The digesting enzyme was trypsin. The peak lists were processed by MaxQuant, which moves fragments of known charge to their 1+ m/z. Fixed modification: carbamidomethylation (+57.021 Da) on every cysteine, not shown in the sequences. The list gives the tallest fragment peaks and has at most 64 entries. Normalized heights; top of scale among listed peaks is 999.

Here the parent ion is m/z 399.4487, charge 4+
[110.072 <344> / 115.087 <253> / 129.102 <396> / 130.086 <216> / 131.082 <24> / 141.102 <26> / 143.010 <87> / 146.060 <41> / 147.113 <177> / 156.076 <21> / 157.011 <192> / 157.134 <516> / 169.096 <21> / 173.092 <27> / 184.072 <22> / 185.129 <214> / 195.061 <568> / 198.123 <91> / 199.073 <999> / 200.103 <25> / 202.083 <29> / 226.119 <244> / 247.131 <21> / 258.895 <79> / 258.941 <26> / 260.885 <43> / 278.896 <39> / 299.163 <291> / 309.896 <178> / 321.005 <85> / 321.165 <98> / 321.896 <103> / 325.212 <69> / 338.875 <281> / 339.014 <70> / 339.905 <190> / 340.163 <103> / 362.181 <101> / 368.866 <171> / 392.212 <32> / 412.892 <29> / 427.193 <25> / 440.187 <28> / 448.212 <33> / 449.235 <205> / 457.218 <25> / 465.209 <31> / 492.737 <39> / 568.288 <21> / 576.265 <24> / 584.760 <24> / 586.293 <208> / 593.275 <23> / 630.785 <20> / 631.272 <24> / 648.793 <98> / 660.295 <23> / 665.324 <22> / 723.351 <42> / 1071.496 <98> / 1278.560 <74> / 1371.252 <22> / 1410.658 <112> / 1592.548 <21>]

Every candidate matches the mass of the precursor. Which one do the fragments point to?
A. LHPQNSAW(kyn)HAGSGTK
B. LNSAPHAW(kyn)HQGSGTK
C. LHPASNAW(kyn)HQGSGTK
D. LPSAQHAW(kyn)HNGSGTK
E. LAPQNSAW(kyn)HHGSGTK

E, LAPQNSAW(kyn)HHGSGTK. b and y ions matched to peaks: 3 for A, 4 for B, 4 for C, 3 for D and 12 for E.

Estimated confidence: good, 90%
Peaks accounted for: 147.113 y(1), 392.212 y(4), 449.235 y(5), 586.293 y(6), 723.351 y(7), 362.181 y(7)^2, 457.218 y(8)^2, 492.737 y(9)^2, 1071.496 y(10), 593.275 y(11)^2, 1410.658 y(13), 185.129 b(2), 129.102 y(1)-H2O, 130.086 y(1)-NH3, 568.288 y(6)-H2O, 448.212 y(8)-H2O^2, 584.760 y(11)-NH3^2, 648.793 y(12)-NH3^2, 665.324 b(7)-NH3, 157.134 a(2), 184.072 internal GSG-H2O, 202.083 internal GSG, 340.163 internal PQN, 427.193 internal PQNS, 110.072 Imm-H